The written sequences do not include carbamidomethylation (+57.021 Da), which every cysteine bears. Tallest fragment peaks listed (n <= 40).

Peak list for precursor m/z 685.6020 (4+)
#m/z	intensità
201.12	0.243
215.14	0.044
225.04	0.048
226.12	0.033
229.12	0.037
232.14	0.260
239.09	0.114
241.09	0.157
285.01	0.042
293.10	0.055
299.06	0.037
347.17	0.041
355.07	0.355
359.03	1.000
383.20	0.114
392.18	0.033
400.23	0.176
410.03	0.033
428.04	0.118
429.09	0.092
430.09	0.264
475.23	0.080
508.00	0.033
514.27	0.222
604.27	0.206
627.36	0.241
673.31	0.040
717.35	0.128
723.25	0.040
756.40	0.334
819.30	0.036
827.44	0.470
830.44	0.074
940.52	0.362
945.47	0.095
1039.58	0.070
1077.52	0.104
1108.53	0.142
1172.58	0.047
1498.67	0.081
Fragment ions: 241.09 b3-H2O; 383.20 y3-NH3; 400.23 y3; 514.27 y4; 627.36 y5; 756.40 y6; 827.44 y7; 940.52 y8; 1039.58 y9; 1498.67 b15-H2O
Leading candidate: NGSYPSGHTSIGWATALVLAEINPQR
Assignment confidence: 0.90
Alternatives: none found
Modifications: none
Molecular formula: C121H187N35O38
Calculated mass: 2738.3776 Da
Share of listed intensity explained: 37%
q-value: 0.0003
Order not shown by the fragments: N1-L17, P24-R26

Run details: The peptides result from digestion with trypsin.